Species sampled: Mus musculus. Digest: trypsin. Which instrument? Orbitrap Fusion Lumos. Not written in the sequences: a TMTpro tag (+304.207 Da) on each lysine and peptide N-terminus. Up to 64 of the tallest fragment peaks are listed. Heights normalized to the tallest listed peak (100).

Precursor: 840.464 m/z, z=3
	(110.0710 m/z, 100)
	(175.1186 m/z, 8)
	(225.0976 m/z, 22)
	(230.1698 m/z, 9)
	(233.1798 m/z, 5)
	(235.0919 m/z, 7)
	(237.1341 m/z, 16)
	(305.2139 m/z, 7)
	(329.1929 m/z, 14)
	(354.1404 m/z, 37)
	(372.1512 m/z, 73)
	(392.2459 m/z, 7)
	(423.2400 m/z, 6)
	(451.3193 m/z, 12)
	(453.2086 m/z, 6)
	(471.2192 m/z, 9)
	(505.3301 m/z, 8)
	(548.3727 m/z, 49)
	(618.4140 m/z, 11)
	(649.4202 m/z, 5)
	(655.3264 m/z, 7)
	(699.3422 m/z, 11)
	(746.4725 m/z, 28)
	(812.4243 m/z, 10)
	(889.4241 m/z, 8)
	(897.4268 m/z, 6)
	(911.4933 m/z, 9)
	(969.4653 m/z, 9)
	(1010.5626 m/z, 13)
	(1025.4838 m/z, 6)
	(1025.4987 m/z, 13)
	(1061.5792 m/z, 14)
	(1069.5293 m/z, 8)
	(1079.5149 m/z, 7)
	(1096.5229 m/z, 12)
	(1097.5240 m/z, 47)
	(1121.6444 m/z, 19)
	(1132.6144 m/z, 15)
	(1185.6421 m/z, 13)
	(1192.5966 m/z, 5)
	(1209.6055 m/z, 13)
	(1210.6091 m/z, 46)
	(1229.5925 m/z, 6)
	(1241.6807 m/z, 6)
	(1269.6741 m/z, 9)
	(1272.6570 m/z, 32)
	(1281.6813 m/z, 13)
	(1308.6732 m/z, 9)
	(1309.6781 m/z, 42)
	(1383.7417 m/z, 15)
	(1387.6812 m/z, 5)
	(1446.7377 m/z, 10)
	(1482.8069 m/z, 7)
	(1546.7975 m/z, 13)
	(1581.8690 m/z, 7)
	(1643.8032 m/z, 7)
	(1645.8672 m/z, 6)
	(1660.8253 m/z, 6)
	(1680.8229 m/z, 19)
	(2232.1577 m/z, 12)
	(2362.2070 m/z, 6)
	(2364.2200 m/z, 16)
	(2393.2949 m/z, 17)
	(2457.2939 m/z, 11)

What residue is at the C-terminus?
K, lysine.

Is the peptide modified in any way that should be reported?
Nope.

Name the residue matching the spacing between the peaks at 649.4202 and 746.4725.
The residue mass of proline (P) is 97.0528, which matches the gap of 97.0523.

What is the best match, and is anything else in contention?
SLLEGQEAHYNNLPTPK
Estimated confidence: 99%

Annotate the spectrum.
{"Imm-H": 110.0710, "y2": 548.3727, "y4": 746.4725, "b8": 1132.6144, "b7": 1061.5792, "y1": 451.3193, "b3": 618.4140, "b9": 1269.6741, "b2": 505.3301, "intact tag": 305.2139, "b1": 392.2459, "b12-NH3": 1643.8032, "b12": 1660.8253, "a9": 1241.6807, "y3": 649.4202}